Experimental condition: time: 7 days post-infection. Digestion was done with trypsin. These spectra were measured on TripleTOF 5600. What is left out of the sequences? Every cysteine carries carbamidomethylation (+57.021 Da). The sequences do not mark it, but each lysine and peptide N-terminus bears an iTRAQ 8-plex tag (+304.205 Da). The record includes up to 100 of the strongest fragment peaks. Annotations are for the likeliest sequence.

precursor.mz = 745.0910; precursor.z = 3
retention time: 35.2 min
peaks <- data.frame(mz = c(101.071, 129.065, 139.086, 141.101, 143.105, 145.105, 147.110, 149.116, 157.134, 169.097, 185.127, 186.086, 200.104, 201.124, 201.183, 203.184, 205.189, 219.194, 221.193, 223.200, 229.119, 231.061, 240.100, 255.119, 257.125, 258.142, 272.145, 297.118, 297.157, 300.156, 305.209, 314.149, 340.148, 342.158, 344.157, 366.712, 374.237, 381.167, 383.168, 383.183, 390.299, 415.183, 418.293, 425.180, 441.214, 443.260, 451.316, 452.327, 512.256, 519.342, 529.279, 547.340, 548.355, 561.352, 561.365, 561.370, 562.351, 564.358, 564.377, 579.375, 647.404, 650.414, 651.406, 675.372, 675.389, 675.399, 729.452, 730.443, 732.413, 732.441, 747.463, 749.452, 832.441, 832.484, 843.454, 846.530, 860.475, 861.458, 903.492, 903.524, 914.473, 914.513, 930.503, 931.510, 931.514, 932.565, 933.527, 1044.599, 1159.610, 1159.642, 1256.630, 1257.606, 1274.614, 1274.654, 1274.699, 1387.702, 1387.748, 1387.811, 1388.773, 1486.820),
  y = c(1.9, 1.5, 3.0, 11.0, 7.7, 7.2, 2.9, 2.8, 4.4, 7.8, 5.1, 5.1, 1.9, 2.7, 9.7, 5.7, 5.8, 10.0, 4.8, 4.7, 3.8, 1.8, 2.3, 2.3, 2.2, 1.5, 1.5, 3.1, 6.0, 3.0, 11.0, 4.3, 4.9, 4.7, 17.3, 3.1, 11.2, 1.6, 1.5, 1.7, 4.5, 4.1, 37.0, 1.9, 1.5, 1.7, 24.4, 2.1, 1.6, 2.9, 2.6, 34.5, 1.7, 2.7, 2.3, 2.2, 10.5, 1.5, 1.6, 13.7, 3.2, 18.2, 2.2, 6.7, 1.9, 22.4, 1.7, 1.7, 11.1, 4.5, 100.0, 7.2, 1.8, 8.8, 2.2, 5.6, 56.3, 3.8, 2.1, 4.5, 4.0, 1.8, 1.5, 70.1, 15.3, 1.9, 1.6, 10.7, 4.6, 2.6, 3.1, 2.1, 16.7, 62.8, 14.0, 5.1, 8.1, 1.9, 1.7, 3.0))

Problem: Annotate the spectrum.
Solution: y1 +K = 451.32; y2 +Q = 579.38; y3 +A = 650.41; y4 +P = 747.46; y4++ = 374.24; y5 +V = 846.53; b1 +L = 418.29; b2 +E = 547.34; b3 +Q = 675.40; b4 +G = 732.41; b5 +Q = 860.48; b6 +A = 931.51; b7 +I = 1044.60; b8 +D = 1159.64; b9 +D = 1274.65; b10 +L = 1387.75; b11 +V = 1486.82; y2-H2O = 561.37; y2-NH3 = 562.35; y4-H2O = 729.45; y4-NH3 = 730.44; b5-NH3 = 843.45; b6-NH3 = 914.47; b9-H2O = 1256.63; b9-NH3 = 1257.61; a1 = 390.30; a2 = 519.34; a3 = 647.40; a5 = 832.48; a6 = 903.52; int. PA-CO = 141.10; int. AI-CO = 157.13; int. PA = 169.10; int. AI = 185.13; int. QG = 186.09; int. QA = 200.10; int. ID-CO = 201.12; int. ID = 229.12; int. DD = 231.06; int. GQA = 257.13; int. PAQ = 297.16; int. AID = 300.16; int. AIDD = 415.18; imm Q = 101.07

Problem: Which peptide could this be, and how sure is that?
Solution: LEQGQAIDDLVPAQK (0.99)

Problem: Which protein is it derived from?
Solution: Creatine kinase B-type (CKB, A0ABI7XBY7), residues 450 to 464.